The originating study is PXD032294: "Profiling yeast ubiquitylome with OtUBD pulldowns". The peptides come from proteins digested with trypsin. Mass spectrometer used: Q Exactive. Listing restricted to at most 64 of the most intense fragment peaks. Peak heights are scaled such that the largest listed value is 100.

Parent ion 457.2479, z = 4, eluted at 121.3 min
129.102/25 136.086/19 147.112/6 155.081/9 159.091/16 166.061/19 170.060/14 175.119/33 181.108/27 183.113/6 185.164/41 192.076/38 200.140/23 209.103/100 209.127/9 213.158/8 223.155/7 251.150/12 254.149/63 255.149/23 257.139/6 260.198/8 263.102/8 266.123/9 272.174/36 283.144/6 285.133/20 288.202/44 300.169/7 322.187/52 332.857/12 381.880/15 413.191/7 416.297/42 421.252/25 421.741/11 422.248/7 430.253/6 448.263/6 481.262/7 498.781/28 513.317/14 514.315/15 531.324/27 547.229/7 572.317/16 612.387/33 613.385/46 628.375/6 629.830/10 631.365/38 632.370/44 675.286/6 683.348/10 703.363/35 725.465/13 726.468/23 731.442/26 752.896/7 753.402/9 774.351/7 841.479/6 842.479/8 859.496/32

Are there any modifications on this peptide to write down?
No, there is none to report.

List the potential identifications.
AHLVFDFHQVTDKLR
Estimated probability: 99%
Not ruled out: -

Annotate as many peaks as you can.
175.12	y1
288.20	y2
416.30	y3
531.32	y4
632.37	y5
731.44	y6
859.50	y7
430.25	y7++
498.78	y8++
332.86	y8+++
572.32	y9++
381.88	y9+++
629.83	y10++
703.36	y11++
752.90	y12++
209.10	b2
322.19	b3
421.25	b4
683.35	b6
200.14	y3-NH3++
513.32	y4-H2O
841.48	y7-H2O
842.48	y7-NH3
421.74	y7-NH3++
181.11	a2
185.16	int. LV-CO
213.16	int. LV
223.16	int. HL-CO
251.15	int. HL
257.14	int. FH-CO
263.10	int. FD
266.12	int. HQ
285.13	int. FH
413.19	int. FHQ
547.23	int. FDFH
753.40	y12++ 13C